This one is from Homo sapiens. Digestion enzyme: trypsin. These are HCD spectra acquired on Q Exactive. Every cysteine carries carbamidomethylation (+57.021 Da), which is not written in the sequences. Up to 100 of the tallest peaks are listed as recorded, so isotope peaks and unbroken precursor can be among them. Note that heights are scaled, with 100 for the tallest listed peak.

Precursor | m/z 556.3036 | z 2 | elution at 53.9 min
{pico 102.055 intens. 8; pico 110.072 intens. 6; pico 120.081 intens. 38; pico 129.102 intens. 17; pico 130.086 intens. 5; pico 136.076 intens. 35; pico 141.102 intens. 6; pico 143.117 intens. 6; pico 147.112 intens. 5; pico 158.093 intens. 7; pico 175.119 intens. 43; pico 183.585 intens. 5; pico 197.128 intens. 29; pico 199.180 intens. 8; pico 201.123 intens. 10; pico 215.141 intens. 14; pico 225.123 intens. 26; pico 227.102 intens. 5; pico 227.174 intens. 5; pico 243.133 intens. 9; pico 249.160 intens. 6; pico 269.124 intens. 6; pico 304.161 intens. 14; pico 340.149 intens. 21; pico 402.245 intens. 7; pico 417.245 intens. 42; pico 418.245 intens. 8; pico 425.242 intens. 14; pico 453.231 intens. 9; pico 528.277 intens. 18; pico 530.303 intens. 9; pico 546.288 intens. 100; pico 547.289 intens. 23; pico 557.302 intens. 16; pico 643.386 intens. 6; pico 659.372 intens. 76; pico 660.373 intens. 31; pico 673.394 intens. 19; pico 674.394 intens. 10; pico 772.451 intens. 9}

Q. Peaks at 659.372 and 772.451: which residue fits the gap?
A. The gap is 113.079, which matches leucine or isoleucine (L/I), residue mass 113.084.

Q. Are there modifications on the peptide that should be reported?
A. Yes, it has cyclisation to pyroglutamate on the N-terminus.

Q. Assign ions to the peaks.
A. 175.12: y1, 304.16: y2, 417.25: y3, 546.29: y4, 659.37: y5, 772.45: y6, 225.12: b2, 340.15: b3, 453.23: b4, 158.09: y1-NH3, 528.28: y4-H2O, 197.13: a2, 199.18: int. LL-CO, 227.17: int. LL, 243.13: int. LE, 102.06: imm E, 418.25: y3 isotope, 547.29: y4 isotope, 660.37: y5 isotope

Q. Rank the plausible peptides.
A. [Gln->pyro-Glu]-QLDLLELER
Conf.: near certain, 99%